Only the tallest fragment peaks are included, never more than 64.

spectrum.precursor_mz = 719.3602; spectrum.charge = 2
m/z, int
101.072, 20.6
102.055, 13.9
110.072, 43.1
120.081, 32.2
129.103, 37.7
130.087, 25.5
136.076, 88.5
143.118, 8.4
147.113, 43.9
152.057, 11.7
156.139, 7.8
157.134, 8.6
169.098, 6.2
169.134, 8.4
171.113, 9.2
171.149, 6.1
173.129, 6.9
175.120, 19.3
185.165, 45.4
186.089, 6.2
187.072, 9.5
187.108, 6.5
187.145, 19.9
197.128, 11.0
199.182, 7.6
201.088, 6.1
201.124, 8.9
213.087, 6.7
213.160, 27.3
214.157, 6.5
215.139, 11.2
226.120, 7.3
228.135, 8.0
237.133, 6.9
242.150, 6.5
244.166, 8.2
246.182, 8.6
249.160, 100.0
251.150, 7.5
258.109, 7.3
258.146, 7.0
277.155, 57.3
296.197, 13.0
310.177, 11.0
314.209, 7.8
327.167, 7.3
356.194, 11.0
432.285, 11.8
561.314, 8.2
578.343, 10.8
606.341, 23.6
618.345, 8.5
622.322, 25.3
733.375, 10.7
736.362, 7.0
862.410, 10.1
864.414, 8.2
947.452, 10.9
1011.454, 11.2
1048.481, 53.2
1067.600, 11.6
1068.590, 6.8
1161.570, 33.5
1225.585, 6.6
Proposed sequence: LYIGEEDGESVVK (99%)
Mods: none
Elemental formula: C63H100N14O24
Mass error: +1.6 ppm
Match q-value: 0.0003
Protein: Poly [ADP-ribose] polymerase 1 (parp-1, Q9N4H4)
Species: Caenorhabditis elegans
Measured neutral mass: 1436.706 Da
Peak identities: imm. E 102.055; y1-H2O 129.103; y1-NH3 130.087; imm. Y 136.076; internal IG-CO 143.118; y1 147.113; internal SV-H2O 169.098; internal IG 171.113; internal GE 187.072; internal SV 187.108; y2 246.182; a2 249.160; b2 277.155; y4 432.285; y6 618.345; y7 733.375; y8 862.410; y10 1048.481; y11 1161.570
Likely co-fragmented peptide: IVTIM[Oxidation]QNPSQYK (2+), giving b2 213.160; y2 310.177; b3 314.209; y5 622.322; y6 736.362; y8 1011.454; y10 1225.585

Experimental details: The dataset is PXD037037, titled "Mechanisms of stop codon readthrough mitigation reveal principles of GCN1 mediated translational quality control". Species listed for the study: Caenorhabditis elegans and Homo sapiens. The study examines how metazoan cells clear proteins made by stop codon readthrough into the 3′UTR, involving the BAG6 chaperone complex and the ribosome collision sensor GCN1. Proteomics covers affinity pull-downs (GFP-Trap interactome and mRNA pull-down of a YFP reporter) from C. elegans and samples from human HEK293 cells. The protease used was trypsin. Instrument: Q Exactive HF, HCD.